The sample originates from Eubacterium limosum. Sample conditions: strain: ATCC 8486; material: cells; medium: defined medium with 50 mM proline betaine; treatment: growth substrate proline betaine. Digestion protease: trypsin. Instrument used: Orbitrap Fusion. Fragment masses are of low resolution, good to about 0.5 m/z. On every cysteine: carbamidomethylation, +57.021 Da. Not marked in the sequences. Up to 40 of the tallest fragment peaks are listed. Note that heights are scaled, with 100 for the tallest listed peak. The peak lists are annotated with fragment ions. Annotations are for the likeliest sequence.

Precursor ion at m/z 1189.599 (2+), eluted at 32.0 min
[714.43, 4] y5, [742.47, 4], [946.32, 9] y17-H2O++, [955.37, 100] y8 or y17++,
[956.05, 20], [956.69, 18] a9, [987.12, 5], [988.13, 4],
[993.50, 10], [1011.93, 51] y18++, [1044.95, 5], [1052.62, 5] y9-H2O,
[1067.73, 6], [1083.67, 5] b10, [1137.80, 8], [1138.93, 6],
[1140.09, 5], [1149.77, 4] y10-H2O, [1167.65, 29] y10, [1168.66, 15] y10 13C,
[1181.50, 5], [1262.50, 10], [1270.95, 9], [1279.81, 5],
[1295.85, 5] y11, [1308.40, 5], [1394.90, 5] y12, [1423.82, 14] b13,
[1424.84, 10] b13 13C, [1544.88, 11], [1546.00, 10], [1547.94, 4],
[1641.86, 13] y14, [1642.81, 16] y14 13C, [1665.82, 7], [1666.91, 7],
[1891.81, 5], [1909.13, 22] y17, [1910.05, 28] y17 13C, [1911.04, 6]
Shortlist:
1) LNEIPGISCVKPDGALYCFPK (prob. 99%)
Calculated mass: 2377.1810 Da
Share of listed intensity explained: 69%
Backbone bonds with an ion: 8 of 20
Precursor neutral mass: 2377.183 Da
Order taken from the database: L1-E3, P5-I7, S8-C9, P12-D13, G14-L16, Y17-K21